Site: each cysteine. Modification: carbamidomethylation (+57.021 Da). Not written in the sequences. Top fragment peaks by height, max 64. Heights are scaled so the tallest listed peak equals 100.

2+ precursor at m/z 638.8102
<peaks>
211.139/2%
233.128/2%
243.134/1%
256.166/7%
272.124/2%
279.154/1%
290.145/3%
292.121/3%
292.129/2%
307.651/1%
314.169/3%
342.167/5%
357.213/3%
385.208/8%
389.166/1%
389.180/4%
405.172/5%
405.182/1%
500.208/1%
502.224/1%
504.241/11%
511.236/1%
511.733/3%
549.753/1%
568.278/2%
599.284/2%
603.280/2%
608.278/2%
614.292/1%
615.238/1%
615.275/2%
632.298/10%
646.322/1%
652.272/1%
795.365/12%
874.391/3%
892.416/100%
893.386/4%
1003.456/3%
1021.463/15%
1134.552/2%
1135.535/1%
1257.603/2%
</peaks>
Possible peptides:
  AALEPYQVDDR (0.99)
Elemental formula: C55H85N15O20; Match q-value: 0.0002; Species: Caulobacter vibrioides; Order not fixed by the main ion series: D10-R11
Matched peaks:
290.145	y2
405.172	y3
504.241	y4
632.298	y5
795.365	y6
892.416	y7
1021.463	y8
511.236	y8^2
1134.552	y9
256.166	b3
385.208	b4
614.292	y5-H2O
615.275	y5-NH3
307.651	y5-H2O^2
389.180	y6-H2O^2
874.391	y7-H2O
1003.456	y8-H2O
502.224	y8-H2O^2
357.213	a4
243.134	LE internal
292.129	YQ internal
314.169	ALE internal
603.280	PYQVD internal

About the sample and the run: The biological source of the sample is Caulobacter vibrioides NA1000. Experimental condition: strain: NA1000; medium: PYE. The protease here was trypsin. The measurements were made on timsTOF Pro.